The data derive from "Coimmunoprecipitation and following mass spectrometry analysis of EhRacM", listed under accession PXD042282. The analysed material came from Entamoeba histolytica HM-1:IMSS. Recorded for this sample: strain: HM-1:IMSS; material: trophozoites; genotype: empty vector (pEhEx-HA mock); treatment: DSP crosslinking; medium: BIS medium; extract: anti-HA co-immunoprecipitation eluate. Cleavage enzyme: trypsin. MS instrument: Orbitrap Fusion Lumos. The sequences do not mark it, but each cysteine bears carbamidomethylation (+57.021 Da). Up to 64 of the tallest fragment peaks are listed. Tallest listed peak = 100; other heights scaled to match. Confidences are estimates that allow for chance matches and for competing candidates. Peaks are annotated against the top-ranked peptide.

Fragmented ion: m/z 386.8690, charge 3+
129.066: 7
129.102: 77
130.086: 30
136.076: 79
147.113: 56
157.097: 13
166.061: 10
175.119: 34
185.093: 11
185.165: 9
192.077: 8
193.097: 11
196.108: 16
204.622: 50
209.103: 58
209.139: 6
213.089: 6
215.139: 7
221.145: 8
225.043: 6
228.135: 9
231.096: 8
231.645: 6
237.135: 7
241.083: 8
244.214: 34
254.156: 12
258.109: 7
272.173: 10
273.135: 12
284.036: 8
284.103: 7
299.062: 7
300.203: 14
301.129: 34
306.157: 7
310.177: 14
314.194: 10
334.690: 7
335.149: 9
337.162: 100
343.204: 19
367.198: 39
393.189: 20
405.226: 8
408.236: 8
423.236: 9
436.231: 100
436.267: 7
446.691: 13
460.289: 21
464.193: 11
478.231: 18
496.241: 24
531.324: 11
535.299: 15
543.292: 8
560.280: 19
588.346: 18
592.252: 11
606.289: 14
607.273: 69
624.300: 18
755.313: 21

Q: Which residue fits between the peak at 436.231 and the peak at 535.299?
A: The separation is 99.068, consistent with valine (V) at residue mass 99.068.

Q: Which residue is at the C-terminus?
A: Lysine (K)

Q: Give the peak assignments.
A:
129.102	y1-H2O
130.086	y1-NH3
136.076	imm Y
147.113	y1
209.103	b2
228.135	QV internal
258.109	QE internal
310.177	y2
337.162	b3
367.198	y3
408.236	a4
436.231	b4
478.231	y4-H2O
496.241	y4
535.299	b5
606.289	y5-H2O
607.273	y5-NH3
624.300	y5

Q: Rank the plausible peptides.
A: AHQVVQEGYK
Match probability: 0.99
Competing matches: nothing close